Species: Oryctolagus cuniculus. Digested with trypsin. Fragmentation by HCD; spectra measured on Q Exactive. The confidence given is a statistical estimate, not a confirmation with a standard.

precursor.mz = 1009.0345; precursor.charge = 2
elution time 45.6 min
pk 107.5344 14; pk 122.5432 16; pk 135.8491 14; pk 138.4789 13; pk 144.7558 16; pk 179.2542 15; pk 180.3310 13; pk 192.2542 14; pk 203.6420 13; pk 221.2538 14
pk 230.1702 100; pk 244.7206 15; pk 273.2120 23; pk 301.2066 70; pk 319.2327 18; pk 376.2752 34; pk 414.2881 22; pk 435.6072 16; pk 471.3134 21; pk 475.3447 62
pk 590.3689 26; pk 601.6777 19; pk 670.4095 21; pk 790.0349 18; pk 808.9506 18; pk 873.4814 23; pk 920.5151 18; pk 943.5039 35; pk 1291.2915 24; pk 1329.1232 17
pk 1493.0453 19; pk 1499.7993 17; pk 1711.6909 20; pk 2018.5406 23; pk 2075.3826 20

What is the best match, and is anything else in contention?
[+229.1629]-ALGQAASDNSGPEDVK[+229.1629]
Assignment confidence: 0.99

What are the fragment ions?
intact tag (230.17), a1 (273.21), b1 (301.21), y1 (376.28), b2 (414.29), b3 (471.31), y2 (475.34), y3 (590.37), b5 (670.41), y6 (873.48), b8 (943.50)

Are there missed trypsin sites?
Zero missed sites.

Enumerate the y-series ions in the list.
y1, y2, y3 and y6.

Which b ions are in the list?
b1, b2, b3, b5 and b8.